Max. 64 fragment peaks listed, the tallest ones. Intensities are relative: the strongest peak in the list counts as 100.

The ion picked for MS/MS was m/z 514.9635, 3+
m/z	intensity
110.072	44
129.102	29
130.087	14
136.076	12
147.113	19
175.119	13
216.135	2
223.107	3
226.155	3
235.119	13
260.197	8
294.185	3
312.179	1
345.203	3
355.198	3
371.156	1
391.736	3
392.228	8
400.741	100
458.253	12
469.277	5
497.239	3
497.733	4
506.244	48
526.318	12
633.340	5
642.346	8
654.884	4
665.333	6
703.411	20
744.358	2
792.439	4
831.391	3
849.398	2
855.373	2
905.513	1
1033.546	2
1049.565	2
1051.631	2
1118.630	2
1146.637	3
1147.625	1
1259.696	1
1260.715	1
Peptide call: HPKEPREPGAALLK (probable)
Modifications: none
Molecular formula: C69H115N21O19
Error: +0.6 ppm
Explained intensity: 43%
Bonds covered: 5 of 13
Protein: Zinc finger CCCH domain-containing protein 13 (Zc3h13, E9Q784)
Order taken from the database: K3-E4, P5-L12
Matched peaks: 110.072 = imm(H); 129.102 = y1-H2O; 130.087 = y1-NH3; 147.113 = y1; 235.119 = b2; 260.197 = y2; 345.203 = b3-H2O; 355.198 = int. PKE; 469.277 = y9-NH3²⁺; 526.318 = y10²⁺; 633.340 = b12-H2O²⁺; 642.346 = b12²⁺; 654.884 = y12²⁺; 703.411 = y13²⁺; 1051.631 = y10

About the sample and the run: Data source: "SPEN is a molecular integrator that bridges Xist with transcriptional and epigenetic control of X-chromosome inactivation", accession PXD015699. Source organism: Mus musculus. Recorded for this sample: material: nuclear extract; extract: GFP-trap immunoprecipitate. Cleavage enzyme: trypsin. MS/MS on Q Exactive HF-X, fragmentation by HCD.